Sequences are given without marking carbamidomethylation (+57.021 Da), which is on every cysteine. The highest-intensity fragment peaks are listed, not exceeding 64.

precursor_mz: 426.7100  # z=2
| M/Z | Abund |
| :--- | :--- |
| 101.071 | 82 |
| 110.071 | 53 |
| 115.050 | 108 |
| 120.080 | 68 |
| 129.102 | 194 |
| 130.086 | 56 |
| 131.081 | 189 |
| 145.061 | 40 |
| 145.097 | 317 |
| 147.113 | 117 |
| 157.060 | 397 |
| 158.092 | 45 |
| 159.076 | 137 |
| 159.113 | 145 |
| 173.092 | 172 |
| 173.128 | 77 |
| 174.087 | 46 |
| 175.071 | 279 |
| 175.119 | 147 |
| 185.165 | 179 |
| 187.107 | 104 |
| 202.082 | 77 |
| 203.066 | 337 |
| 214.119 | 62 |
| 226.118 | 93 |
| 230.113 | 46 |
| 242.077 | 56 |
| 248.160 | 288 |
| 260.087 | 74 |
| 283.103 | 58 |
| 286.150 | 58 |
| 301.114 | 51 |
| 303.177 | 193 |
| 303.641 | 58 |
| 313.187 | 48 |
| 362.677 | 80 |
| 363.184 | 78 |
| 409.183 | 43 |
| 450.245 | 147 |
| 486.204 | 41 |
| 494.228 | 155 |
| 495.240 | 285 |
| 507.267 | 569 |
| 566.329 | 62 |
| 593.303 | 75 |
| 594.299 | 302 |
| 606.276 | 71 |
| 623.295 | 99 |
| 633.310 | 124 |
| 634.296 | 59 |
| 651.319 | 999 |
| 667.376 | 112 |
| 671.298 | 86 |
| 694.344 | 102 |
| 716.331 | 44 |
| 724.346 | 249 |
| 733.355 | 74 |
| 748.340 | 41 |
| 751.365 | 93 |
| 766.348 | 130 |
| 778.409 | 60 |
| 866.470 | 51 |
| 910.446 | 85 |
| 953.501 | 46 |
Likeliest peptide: TGTVMDTK (0.99)
Mass error: -0.5 ppm | Precursor neutral mass: 851.405 Da | Order not fixed by the main ion series: T3-V4
Fragment ions:
y2+ 248.160
y1-H2O+ 129.102
a2+ 131.081
y4+ 494.228
b2+ 159.076
y1+ 147.113
y6+ 694.344
y7+ 751.365
y3+ 363.184
y7-H2O+ 733.355
y1-NH3+ 130.086
Probably mixed in: SDGSGFGAR (2+), giving y1+ 175.119, b2+ 203.066, b3+ 260.087, y3+ 303.177, y4+ 450.245, y5+ 507.267, y6+ 594.299, y7+ 651.319, y8+ 766.348

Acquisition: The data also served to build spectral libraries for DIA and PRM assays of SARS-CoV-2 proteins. For digestion, trypsin was used. Tandem mass spectra were obtained on Orbitrap Fusion Lumos.